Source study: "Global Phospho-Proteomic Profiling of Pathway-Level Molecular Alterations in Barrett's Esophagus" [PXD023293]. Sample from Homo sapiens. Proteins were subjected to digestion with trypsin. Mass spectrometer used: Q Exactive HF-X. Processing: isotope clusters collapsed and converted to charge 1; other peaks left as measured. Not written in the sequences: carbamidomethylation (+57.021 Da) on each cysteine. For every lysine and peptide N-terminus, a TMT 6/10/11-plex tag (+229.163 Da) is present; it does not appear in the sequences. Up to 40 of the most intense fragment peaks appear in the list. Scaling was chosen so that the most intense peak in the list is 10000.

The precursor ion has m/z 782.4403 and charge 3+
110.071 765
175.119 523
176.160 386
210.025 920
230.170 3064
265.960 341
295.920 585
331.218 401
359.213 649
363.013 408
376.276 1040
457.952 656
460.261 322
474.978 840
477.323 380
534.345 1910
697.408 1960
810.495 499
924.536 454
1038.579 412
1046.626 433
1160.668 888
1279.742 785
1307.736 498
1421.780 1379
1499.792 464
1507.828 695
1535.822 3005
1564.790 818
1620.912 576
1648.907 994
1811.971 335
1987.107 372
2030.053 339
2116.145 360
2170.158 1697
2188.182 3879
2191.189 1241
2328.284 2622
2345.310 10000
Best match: ETTQKNFNNLYGTK
Confidence: 99%
Modifications: only the fixed ones | Formula: C96[13C]12H172N23[15N]3O31 | Calculated monoisotopic mass: 2344.2995 Da | Error: -0.2 ppm | Matched intensity: 65% | Bond coverage: 11 of 13 | Protein: Tripartite motif-containing protein 29 (TRIM29, Q14134) | Location: 496-509 | Protein's organism: Homo sapiens | Precursor neutral mass: 2344.299 Da | Residues whose order the peaks leave open: T3-K5
Interpreted peaks:
p 2345.310
tag ion 230.170
b9 1535.822
y4 697.408
y3 534.345
b8 1421.780
y1 376.276
b10 1648.907
b6 1160.668
a7 1279.742
a9 1507.828
b1 359.213
a10 1620.912
y5 810.495
b7 1307.736
y6 924.536
b5 1046.626
y7 1038.579
a1 331.218
y2 477.323
y13 1987.107
b11 1811.971
b2 460.261